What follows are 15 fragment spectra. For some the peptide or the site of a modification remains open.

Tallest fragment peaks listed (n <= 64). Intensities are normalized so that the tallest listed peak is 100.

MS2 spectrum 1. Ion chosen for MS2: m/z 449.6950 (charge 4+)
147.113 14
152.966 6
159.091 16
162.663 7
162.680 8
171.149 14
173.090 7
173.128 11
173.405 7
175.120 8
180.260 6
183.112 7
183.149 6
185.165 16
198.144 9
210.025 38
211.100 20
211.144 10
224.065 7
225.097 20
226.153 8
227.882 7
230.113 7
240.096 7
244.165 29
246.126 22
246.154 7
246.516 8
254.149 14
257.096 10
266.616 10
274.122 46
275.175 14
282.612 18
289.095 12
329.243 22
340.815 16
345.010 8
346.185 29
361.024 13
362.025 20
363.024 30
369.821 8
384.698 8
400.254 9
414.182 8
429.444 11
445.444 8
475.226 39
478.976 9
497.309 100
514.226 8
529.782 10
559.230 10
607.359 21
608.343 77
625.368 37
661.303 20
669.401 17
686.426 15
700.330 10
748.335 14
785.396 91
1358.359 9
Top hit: HSSHDM[+15.9949]LSHSWEGNR, 99%
Protein: Tight junction protein 2 (Tjp2, Q9Z0U1) | Residues: 138-152 | Residues the ladder does not order: H1-S2, S3-D5, M6-H9, G13-N14
Peaks accounted for:
- 175.120: y1+
- 346.185: y3+
- 475.226: y4+
- 661.303: y5+
- 748.335: y6+
- 225.097: b2+
- 282.612: b5++
- 559.230: b10-H2O++
- 445.444: parent-NH3++++
- 159.091: immonium W

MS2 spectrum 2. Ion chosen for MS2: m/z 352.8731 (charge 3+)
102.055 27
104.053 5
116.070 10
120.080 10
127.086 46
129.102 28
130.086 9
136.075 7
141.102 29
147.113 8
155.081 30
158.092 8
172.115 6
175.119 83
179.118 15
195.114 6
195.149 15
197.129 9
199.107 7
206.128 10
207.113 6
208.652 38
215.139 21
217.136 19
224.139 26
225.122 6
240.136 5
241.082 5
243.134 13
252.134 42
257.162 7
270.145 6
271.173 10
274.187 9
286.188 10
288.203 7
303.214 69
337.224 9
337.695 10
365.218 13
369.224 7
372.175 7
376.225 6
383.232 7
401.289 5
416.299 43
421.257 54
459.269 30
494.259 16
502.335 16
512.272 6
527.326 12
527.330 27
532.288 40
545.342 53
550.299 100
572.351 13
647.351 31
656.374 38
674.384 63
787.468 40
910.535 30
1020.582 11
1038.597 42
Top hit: none found

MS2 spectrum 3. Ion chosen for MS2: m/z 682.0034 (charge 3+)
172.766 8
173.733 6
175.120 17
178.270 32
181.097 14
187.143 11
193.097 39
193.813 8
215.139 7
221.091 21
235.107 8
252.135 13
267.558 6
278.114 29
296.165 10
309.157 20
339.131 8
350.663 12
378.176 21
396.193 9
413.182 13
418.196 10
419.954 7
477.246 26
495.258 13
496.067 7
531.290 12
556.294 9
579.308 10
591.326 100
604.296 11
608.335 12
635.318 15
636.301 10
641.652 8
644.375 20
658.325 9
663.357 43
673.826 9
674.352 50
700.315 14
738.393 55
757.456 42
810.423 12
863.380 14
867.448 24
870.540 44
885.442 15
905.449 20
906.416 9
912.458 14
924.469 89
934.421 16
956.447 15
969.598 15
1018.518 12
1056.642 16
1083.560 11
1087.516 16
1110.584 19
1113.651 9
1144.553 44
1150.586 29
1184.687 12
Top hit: none found

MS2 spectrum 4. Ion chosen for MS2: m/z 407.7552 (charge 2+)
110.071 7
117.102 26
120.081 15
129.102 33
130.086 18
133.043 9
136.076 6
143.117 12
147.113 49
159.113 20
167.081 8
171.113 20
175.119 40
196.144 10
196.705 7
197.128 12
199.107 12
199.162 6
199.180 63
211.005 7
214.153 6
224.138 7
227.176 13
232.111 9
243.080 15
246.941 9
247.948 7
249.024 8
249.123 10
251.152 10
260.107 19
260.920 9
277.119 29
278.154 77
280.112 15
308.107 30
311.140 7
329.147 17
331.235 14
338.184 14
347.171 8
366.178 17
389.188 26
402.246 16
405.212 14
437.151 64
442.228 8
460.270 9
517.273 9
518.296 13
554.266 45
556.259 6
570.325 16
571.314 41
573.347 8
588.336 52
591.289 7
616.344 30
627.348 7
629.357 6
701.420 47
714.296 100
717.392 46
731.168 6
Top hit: no reliable match

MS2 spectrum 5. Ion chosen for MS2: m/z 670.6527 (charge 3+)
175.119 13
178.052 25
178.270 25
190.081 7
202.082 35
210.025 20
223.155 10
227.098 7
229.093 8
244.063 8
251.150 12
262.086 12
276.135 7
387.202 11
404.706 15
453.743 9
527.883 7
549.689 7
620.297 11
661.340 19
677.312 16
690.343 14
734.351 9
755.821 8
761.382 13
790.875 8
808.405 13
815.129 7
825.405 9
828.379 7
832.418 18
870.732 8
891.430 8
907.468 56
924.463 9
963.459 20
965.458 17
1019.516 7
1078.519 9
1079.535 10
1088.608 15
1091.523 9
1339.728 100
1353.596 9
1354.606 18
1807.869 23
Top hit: not identified

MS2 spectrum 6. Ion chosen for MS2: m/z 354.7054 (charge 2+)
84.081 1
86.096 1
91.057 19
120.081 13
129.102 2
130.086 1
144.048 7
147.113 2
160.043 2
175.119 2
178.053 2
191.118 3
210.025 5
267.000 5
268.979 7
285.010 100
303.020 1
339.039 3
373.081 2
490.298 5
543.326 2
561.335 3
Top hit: FASKAGK, 80%
Peaks accounted for:
- 147.113: y1+
- 490.298: y5+
- 561.335: y6+
- 129.102: y1-H2O+
- 130.086: y1-NH3+
- 543.326: y6-H2O+
- 191.118: a2+
- 84.081: immonium K-NH3
- 120.081: immonium F

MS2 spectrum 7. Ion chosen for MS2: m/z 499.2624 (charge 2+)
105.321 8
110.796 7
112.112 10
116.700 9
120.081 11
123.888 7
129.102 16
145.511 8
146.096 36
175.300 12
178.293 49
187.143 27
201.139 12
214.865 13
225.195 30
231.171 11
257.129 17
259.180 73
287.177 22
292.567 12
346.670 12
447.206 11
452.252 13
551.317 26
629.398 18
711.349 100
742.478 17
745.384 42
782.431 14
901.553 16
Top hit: no reliable match

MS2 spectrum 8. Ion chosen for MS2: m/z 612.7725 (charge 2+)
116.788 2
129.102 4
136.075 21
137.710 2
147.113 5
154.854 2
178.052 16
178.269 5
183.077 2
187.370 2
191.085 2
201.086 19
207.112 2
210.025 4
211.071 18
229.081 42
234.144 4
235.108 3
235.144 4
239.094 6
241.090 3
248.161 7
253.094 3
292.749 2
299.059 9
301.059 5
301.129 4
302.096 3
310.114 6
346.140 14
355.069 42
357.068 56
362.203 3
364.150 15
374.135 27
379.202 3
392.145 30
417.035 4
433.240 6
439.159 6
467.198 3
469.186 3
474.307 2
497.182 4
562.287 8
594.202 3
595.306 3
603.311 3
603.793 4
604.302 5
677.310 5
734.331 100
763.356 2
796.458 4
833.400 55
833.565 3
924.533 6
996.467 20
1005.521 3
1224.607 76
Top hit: no reliable match

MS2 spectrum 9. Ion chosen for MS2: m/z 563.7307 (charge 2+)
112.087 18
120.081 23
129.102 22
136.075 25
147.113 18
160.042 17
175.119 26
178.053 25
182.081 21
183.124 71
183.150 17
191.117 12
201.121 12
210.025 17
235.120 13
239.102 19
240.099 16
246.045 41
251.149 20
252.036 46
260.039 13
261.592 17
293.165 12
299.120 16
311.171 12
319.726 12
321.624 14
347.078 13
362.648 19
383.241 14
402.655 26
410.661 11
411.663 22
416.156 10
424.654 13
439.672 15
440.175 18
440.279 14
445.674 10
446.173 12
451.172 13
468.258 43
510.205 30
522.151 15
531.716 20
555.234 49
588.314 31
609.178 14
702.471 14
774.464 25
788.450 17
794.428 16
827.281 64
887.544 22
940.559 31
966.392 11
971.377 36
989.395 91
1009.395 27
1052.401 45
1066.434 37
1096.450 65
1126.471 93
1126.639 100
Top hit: unknown

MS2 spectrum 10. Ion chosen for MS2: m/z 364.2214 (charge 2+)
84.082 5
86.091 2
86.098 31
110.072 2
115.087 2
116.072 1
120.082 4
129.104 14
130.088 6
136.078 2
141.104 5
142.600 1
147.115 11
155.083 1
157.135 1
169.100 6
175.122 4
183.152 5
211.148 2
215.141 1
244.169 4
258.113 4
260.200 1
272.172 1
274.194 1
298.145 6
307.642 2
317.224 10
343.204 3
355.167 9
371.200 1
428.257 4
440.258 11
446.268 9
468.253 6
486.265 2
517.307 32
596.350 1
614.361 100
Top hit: LPAEGLK, 95%
Residues the ladder does not order: none
Peaks accounted for:
- 147.115: y1+
- 260.200: y2+
- 317.224: y3+
- 446.268: y4+
- 517.307: y5+
- 614.361: y6+
- 211.148: b2+
- 468.253: b5+
- 129.104: y1-H2O+
- 130.088: y1-NH3+
- 428.257: y4-H2O+
- 596.350: y6-H2O+
- 183.152: a2+
- 440.258: a5+
- 141.104: internal PA-CO
- 169.100: internal PA
- 258.113: internal AEG
- 298.145: internal PAE
- 355.167: internal PAEG
- 371.200: internal AEGL
- 84.082: immonium K-NH3
- 86.098: immonium L/I

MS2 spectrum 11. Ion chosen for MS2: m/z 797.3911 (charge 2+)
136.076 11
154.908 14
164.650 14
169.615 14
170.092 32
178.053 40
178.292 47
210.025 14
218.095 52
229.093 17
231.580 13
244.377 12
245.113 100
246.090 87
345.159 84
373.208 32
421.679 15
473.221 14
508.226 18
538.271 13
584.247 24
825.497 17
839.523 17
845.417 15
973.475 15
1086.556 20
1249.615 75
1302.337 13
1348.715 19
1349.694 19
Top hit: no reliable match

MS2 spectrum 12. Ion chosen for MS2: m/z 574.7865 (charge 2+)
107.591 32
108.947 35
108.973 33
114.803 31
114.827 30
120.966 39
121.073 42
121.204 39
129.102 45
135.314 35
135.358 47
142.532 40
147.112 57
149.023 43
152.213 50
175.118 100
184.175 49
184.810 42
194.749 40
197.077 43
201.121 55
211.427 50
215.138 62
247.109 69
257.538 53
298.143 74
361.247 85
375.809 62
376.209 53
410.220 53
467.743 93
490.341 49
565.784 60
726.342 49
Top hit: no reliable match

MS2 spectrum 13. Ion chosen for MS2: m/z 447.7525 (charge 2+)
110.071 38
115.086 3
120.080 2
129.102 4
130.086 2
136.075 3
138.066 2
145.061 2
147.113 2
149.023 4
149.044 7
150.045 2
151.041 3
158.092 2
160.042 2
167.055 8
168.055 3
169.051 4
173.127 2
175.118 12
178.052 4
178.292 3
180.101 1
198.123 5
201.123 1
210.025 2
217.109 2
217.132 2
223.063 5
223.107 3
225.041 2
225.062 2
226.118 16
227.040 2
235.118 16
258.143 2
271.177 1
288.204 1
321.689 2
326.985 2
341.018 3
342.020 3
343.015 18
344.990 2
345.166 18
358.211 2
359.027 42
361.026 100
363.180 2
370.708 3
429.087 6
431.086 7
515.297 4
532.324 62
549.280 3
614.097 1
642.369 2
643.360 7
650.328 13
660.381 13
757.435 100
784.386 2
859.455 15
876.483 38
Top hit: HPQPFLR, 85%
Protein: Bifunctional glutamate/proline--tRNA ligase (Eprs1, Q8CGC7) | Residues: 1157-1163 | Residues the ladder does not order: P4-F5
Peaks accounted for:
- 175.118: y1+
- 288.204: y2+
- 532.324: y4+
- 660.381: y5+
- 757.435: y6+
- 235.118: b2+
- 363.180: b3+
- 158.092: y1-NH3+
- 271.177: y2-NH3+
- 515.297: y4-NH3+
- 643.360: y5-NH3+
- 370.708: y6-NH3++
- 217.109: b2-H2O+
- 345.166: b3-H2O+
- 198.123: internal PQ-CO
- 226.118: internal PQ
- 358.211: internal PFL
- 110.071: immonium H
- 120.080: immonium F

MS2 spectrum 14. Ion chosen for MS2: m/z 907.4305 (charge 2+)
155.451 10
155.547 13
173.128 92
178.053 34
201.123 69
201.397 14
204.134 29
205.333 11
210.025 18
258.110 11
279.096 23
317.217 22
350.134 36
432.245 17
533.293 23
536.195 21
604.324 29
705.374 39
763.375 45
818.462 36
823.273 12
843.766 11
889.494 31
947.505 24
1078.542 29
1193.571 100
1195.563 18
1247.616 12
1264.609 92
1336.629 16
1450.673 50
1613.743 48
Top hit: TVYDAADMELTATDIGK, 99%
Protein: Shugoshin 2A (Sgo2a, Q7TSY8) | Residues: 350-366 | Residues the ladder does not order: T1-V2, D4-A5, G16-K17
Peaks accounted for:
- 204.134: y2+
- 317.217: y3+
- 432.245: y4+
- 533.293: y5+
- 604.324: y6+
- 705.374: y7+
- 818.462: y8+
- 947.505: y9+
- 1078.542: y10+
- 1193.571: y11+
- 1264.609: y12+
- 1450.673: y14+
- 1613.743: y15+
- 201.123: b2+
- 173.128: a2+
- 258.110: internal DAA
- 279.096: internal YD
- 350.134: internal YDA

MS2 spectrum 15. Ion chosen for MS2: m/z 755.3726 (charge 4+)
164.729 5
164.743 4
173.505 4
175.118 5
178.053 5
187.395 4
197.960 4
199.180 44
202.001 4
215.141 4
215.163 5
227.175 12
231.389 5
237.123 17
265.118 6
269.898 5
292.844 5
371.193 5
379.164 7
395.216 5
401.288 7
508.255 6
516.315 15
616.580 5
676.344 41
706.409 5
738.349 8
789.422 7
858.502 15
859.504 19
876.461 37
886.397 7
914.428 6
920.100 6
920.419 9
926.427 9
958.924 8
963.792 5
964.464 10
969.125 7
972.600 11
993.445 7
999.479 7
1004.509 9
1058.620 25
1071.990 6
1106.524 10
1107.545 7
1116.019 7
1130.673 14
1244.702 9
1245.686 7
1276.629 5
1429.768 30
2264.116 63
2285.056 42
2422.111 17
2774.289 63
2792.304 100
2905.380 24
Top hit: LIEQIHPSKDDNQHSNASQSLC[+57.0215]DIIR, 99%
Protein: Serine/threonine-protein phosphatase 6 regulatory subunit 1 (Ppp6r1, Q7TSI3) | Residues: 195-220 | Residues the ladder does not order: E3-I5, P7-A17
Peaks accounted for:
- 175.118: y1+
- 401.288: y3+
- 516.315: y4+
- 676.344: y5+
- 789.422: y6+
- 395.216: y6++
- 876.461: y7+
- 1004.509: y8+
- 2285.056: y20+
- 2422.111: y21+
- 2792.304: y24+
- 2905.380: y25+
- 969.125: y25+++
- 227.175: b2+
- 964.464: b17++
- 2774.289: y24-H2O+
- 920.419: b16-NH3++
- 999.479: b18-NH3++
- 1106.524: b20-H2O++
- 199.180: a2+
- 371.193: internal IEQ

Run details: Sample species: Mus musculus. Enzyme used for proteolysis: trypsin. Data were collected on Orbitrap Fusion Lumos. Peaks come from MaxQuant's processed lists, in which most multiply charged fragments are given as 1+.